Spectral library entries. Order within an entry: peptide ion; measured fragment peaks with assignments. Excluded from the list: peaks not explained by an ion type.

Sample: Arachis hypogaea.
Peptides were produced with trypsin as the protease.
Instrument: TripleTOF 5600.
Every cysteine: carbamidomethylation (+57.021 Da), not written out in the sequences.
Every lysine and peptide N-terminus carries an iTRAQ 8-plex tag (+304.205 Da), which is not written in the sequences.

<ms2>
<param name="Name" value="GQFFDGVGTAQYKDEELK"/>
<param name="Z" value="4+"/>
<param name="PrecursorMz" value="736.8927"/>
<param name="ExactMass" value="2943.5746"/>
<MZ>136.074 362.241 451.322 462.302 490.298 609.372 637.367 937.526 945.520 956.482 1055.563 1112.585 1126.578 1643.920 1660.950</MZ>
<relInt>88.1 17.7 59.9 19.5 62.5 16.1 60.5 16.5 24.9 100.0 15.3 15.8 33.6 16.0 17.5</relInt>
<label>"Y immonium" "b(1)" "y(1)" "a(2)" "b(2)" "a(3)" "b(3)" "y(5)" "y(11)^2" "b(6)" "b(7)" "b(8)" "b(15)^2" "y(8)-17" "y(8)"</label>
</ms2>
Chance of being right: 99%

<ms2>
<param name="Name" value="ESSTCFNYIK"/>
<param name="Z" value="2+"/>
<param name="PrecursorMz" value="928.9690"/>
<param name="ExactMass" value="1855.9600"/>
<MZ>305.216 406.254 434.257 451.319 564.400 709.362 869.401 919.992 920.494 1293.553 1406.690 1423.745</MZ>
<relInt>20.5 17.0 73.5 100.0 39.5 21.4 41.0 36.0 45.2 42.9 75.8 24.0</relInt>
<label>"cleaved tag" "a(1)" "b(1)" "y(1)" "y(2)" "b(4)" "b(5)" "precursor-18^2" "precursor-18^2 isotope" "b(8)" "y(9)-17" "y(9)"</label>
</ms2>
Chance of being right: 98%

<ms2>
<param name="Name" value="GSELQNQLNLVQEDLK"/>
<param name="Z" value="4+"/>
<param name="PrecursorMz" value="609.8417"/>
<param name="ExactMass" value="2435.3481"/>
<MZ>362.230 431.254 451.321 564.402 578.298 679.437 691.400 819.456 1061.559</MZ>
<relInt>27.7 24.5 100.0 38.2 65.4 29.0 36.7 23.5 64.8</relInt>
<label>"b(1)" "b(2)-18" "y(1)" "y(2)" "b(3)" "y(3)" "b(4)" "b(5)" "b(7)"</label>
</ms2>
Chance of being right: 99%